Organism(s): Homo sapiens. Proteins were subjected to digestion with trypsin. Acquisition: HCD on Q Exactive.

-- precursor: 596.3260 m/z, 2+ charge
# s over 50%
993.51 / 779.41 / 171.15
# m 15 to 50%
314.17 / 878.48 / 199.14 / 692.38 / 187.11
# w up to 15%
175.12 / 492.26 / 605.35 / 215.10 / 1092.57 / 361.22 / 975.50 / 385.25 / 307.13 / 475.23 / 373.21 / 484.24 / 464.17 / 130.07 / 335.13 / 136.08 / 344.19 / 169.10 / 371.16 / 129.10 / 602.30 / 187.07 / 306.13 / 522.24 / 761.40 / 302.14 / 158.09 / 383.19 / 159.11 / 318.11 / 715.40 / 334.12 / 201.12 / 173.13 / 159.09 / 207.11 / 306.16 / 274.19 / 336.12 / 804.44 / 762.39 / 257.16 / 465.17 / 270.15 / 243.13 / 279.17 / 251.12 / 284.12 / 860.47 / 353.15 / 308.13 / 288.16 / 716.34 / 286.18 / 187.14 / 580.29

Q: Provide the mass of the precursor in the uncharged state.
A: Evaluating 2 × (m/z − 1.00728) gives 1190.637 Da.

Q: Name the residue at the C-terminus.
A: Arginine, symbol R.

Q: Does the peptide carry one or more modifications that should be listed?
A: Yes. The peptide carries the following: deamidation on N3.

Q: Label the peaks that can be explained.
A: y1-NH3 (158.09); int VS-CO (159.11); int VS-H2O (169.10); a2 (171.15); int SI-CO (173.13); y1 (175.12); int VS (187.11); b2 (199.14); int SI (201.12); int VN[+0.9840] (215.10); y2-NH3 (257.16); y2 (274.19); a3 (286.18); int SSI (288.16); int N[+0.9840]VS (302.14); b3 (314.17); y3-NH3 (344.19); y3 (361.22); y4-NH3 (475.23); y4 (492.26); y5 (605.35); y6 (692.38); y7-H2O (761.40); y7 (779.41); y8-H2O (860.47); y8 (878.48); y9-H2O (975.50); y9 (993.51); y10 (1092.57)

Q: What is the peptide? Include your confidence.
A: VVN[+0.9840]VSSIMSVR, 99%

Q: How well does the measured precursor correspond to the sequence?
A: The mass error is +3.8 ppm, as the calculated m/z is 596.3237.

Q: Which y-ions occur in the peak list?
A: y1, y2, y3, y4, y5, y6, y7, y8, y9 and y10.

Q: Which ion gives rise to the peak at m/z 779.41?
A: The m/z 779.41 peak is y7, meaning the last 7 residues (SSIMSVR), charge 1+.